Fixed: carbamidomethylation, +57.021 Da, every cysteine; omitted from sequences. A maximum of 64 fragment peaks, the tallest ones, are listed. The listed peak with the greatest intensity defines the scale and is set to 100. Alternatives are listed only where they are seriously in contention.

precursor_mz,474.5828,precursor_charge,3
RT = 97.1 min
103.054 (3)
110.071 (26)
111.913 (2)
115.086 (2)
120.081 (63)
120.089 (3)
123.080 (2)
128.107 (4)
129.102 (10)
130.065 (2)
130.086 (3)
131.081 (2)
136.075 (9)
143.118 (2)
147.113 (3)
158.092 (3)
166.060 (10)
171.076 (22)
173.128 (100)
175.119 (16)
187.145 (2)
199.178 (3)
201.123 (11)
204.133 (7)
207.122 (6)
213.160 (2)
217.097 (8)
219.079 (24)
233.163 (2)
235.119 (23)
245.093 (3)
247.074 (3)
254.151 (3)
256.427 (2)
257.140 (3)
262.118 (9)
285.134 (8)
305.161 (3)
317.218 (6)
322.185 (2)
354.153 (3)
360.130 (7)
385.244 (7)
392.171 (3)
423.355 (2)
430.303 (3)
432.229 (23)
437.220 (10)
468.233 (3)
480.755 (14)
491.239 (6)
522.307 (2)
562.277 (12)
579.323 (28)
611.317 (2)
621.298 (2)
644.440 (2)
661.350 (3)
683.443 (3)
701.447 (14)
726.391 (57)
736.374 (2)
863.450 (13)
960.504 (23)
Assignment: SLFNPHFGSIFR
P(correct): 99%
Next best: none found
Modified residues: none | Precursor mass error: +1.0 ppm | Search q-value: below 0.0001 | Protein: 5'-nucleotidase domain-containing protein 3,5'-nucleotidase domain-containing protein 2 (MEDL_45069, A0A8S3TFP5) | Protein positions: 452-463 | Organism: Mytilus edulis | Observed mass: 1420.727 Da
Assigned peaks:
110.071: imm. H
120.081: imm. F
158.092: y1-NH3
173.128: a2
175.119: y1
201.123: b2
207.122: internal PH-CO
235.119: internal PH
257.140: internal HF-CO
262.118: internal FN
285.134: internal HF
305.161: y2-NH3
322.185: y2
432.229: y7++
480.755: y8++
522.307: y4
579.323: y5
726.391: y6
863.450: y7
960.504: y8

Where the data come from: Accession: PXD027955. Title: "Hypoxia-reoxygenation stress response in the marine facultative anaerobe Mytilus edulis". The sample is from Mytilus edulis. The sample: material: digestive gland mitochondria; extract: phosphoprotein enrichment; treatment: normoxic control. Digestion of the proteins employed trypsin. Instrument | Q Exactive.